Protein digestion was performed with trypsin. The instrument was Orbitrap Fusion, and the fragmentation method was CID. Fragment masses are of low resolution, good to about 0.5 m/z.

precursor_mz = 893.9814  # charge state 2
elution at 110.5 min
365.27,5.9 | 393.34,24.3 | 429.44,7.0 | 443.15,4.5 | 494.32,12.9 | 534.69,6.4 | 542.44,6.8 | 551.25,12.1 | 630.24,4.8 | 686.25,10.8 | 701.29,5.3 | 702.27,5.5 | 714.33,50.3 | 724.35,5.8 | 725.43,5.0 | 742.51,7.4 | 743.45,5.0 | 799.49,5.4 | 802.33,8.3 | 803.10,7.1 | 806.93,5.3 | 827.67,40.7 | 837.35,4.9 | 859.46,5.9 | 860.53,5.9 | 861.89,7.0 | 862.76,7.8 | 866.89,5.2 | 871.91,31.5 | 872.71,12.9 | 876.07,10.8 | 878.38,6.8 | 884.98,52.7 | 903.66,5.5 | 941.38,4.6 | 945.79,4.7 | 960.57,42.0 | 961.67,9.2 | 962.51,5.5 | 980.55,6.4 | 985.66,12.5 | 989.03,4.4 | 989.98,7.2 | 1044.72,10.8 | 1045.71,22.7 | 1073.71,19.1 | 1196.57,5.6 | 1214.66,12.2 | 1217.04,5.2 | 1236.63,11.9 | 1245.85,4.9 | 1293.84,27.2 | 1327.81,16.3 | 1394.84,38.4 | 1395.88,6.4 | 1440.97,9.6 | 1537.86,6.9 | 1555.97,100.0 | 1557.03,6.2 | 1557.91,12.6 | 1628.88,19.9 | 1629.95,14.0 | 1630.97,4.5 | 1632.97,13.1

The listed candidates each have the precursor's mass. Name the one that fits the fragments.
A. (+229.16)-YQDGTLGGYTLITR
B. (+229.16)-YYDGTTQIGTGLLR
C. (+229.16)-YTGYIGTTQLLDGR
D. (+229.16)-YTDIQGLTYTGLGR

(C)

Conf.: secure, 99%
Assignments: {"701.29": "y6", "802.33": "y7", "903.66": "y8", "960.57": "y9", "1073.71": "y10", "1236.63": "y11", "1293.84": "y12", "1394.84": "y13", "393.34": "b1", "494.32": "b2", "551.25": "b3", "714.33": "b4", "827.67": "b5", "985.66": "b7", "1214.66": "b9", "1327.81": "b10", "1440.97": "b11", "1555.97": "b12", "1196.57": "b9-H2O", "1537.86": "b12-H2O", "365.27": "a1", "799.49": "a5", "884.98": "prec-H2O++", "961.67": "y9 13C", "1395.88": "y13 13C", "1557.03": "b12 13C"}